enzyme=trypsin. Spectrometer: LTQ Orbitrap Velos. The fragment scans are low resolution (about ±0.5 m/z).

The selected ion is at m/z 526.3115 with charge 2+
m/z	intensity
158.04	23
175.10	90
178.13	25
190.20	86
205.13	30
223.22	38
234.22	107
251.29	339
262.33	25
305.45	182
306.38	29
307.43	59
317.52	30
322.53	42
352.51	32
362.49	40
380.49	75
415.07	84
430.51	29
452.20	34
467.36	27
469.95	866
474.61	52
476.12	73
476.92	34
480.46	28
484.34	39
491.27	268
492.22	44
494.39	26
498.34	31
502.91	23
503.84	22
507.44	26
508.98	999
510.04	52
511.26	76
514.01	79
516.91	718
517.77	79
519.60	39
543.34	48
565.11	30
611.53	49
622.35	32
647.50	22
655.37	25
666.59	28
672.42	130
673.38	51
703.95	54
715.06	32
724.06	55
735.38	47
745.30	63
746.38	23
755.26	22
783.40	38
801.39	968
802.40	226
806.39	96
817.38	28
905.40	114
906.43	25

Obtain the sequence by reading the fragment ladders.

Neutral mass 1050.608 Da (precursor m/z 526.3115, 2+).

y series, C-terminal end first, starting from the mass of water plus a proton (19.018):
y(n) 543.34: +524.32 = a gap (residues unknown)
y(n) 672.42: +129.08 = E
y(n) 801.39: +128.97 = E
Step from the final y ion to the whole peptide (MH+): 250.23 = maybe C(+45.99) + T, or H + L/I, or S + Y; order not shown

Here is the b series, read from the N-terminus and starting from a proton (1.007):
b2 251.29: +250.28 = maybe C(+45.99) + T, or H + L/I, or S + Y; order not shown
b4 508.98: +257.69 = a mass that would fit E + E
b5 622.35: +113.37 = L/I
b6 735.38: +113.03 = L/I
b7 806.39: +71.01 = A
b8 905.40: +99.01 = V
Subtracting water and the last b ion from MH+: 128.21 = K/Q

The steps fix [250.28 Da]EELLAV(K/Q), where a mass stands for residues that they leave open. Read L as L or I.

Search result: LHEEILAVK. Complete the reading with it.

250.28: LH, 250.143 by calculation
Its calculated mass is 1050.607 Da, and the precursor gives 1050.608.

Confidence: almost certain, 99%
Explained peaks: {"223.22": "a2", "251.29": "b2", "469.95": "y8^2", "491.27": "b4-H2O", "492.22": "b4-H2O M+1", "508.98": "b4", "510.04": "b4 M+1", "516.91": "p-H2O^2", "543.34": "y5", "622.35": "b5", "655.37": "y6-NH3", "672.42": "y6", "673.38": "y6 M+1", "735.38": "b6", "783.40": "y7-H2O", "801.39": "y7", "802.40": "y7 M+1", "806.39": "b7", "905.40": "b8", "906.43": "b8 M+1"}